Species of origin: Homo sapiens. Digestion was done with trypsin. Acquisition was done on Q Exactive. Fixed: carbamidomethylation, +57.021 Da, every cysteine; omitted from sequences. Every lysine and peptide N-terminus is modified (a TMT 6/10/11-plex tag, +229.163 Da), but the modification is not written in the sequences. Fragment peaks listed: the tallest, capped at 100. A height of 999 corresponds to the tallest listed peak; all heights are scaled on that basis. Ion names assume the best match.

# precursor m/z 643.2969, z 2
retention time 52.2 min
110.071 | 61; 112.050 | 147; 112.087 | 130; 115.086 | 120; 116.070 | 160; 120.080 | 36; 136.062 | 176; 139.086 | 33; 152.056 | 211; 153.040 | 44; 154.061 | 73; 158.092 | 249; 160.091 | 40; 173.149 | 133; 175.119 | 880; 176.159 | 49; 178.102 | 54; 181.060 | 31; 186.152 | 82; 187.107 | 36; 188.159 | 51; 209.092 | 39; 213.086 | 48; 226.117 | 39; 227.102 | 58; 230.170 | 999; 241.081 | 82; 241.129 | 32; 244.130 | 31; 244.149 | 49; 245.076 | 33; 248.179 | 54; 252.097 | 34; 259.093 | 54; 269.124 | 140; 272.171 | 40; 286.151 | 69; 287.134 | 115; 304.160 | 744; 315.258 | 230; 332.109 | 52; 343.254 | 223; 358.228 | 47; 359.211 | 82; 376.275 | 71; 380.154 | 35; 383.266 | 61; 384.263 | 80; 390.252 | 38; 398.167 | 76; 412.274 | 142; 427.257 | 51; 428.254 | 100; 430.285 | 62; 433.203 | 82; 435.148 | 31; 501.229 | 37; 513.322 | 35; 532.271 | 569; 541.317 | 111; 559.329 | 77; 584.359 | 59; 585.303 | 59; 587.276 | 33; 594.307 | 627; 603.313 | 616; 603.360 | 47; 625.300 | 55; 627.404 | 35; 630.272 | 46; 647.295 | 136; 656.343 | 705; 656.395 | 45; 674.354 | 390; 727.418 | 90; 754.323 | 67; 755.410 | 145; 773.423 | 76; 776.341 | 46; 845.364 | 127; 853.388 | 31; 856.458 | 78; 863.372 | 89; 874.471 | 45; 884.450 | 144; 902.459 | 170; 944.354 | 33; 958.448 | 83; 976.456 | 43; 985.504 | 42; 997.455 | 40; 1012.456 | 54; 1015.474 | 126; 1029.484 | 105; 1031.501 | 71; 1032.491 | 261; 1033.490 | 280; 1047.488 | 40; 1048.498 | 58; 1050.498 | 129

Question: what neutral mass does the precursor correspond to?
1284.579 Da, obtained as 2 × (m/z − 1.00728).

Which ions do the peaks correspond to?
112.087 (R-17 immonium) | 158.092 (y1-17) | 175.119 (y1) | 230.170 (cleaved tag) | 241.081 (int EE-18) | 245.076 (int ED) | 259.093 (int EE) | 286.151 (y2-18) | 287.134 (y2-17) | 304.160 (y2) | 315.258 (a1) | 343.254 (b1) | 412.274 (b2-98) | 433.203 (y3) | 532.271 (y4) | 541.317 (b3-98) | 594.307 (p-98^2) | 630.272 (y5-17) | 647.295 (y5) | 656.343 (b4-98) | 754.323 (b4) | 755.410 (b5-98) | 776.341 (y6) | 845.364 (y7-98) | 853.388 (b5) | 884.450 (b6-98)

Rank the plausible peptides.
IS(ph)EDVEER
Certainty: secure

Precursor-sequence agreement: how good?
Error in ppm: -0.7 (calculated m/z 643.2974).

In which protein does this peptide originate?
Microfibrillar-associated protein 1 (MFAP1, P55081), residues 93 to 100.